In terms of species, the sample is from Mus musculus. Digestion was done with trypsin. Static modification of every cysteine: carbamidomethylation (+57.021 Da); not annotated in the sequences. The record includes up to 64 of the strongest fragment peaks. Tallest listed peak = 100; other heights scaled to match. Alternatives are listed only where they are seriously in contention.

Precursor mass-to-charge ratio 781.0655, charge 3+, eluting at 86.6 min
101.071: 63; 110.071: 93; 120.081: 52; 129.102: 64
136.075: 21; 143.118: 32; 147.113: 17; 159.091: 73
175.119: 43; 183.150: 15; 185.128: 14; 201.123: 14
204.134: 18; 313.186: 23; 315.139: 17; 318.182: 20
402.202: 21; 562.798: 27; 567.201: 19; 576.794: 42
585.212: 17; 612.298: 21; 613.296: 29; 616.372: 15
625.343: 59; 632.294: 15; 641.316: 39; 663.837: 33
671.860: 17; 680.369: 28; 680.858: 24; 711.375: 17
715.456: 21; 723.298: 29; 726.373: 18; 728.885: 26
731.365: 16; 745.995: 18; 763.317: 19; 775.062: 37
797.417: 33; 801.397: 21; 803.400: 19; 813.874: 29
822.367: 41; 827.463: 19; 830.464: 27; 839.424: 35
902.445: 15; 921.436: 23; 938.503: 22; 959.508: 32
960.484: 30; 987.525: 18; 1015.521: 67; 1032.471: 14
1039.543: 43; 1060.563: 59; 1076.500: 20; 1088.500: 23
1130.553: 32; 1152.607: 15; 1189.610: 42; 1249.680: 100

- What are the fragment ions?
  y1 at 175.12; y5 at 616.37; y6 at 715.46; y7 at 830.46; y8 at 959.51; y9 at 1060.56; y10 at 1189.61; y11++ at 663.84; b7 at 801.40; b8 at 902.45; b9 at 1015.52; b10++ at 576.79; b11++ at 641.32; b14++ at 813.87; y12-H2O++ at 711.38; a2 at 143.12; a9 at 987.53; p-H2O+++ at 775.06; imm. H at 110.07

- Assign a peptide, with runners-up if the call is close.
  1) LGLMRDDTLHETEDVKEAIR	almost certain

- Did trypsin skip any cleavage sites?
  Yes: after R5 and K16 (2 in all).